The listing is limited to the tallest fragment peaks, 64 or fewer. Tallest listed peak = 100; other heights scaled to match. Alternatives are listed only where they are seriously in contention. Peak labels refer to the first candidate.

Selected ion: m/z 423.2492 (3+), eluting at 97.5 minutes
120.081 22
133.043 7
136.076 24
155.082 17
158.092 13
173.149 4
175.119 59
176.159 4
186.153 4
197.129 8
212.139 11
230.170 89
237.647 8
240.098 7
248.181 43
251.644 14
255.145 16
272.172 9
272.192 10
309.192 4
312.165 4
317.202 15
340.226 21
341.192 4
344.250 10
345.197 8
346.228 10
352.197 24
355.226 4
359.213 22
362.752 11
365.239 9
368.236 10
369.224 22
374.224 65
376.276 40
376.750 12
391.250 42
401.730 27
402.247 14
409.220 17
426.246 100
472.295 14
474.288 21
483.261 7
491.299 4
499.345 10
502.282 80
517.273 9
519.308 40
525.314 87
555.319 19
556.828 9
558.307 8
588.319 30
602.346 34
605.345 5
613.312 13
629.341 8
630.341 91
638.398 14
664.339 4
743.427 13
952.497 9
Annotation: 175.119 -> y1, 272.172 -> y2, 369.224 -> y3, 426.246 -> y4, 525.314 -> y5, 638.398 -> y6, 317.202 -> b1, 374.224 -> b2, 502.282 -> b3, 630.341 -> b4, 743.427 -> b5, 158.092 -> y1-17, 255.145 -> y2-17, 352.197 -> y3-17, 409.220 -> y4-17, 613.312 -> b4-17, 346.228 -> a2, 474.288 -> a3, 602.346 -> a4, 155.082 -> int GP, 230.170 -> cleaved tag
Proposed peptide: [TMT6plex]-SGQQIVGPPR, probability 0.99
Calculated monoisotopic mass: 1266.7247 Da; Precursor mass error: +0.8 ppm; Matched intensity: 58%; Cleavages seen: 9 of 9; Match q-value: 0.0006; From protein: NSFL1 cofactor p47 (NSFL1C, Q9UNZ2); Species: Homo sapiens; Observed mass: 1266.726 Da; Order not shown by the fragments: none

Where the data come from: organism=Homo sapiens. Conditions of this sample: material: lung tissue; clinical group: never-smoker lung adenocarcinoma without EGFR or ALK alteration; extract: tryptic peptides, high-pH reversed-phase fraction, global proteome; fraction: 9. The peptides come from proteins digested with trypsin. Instrument and fragmentation method: Q Exactive, HCD.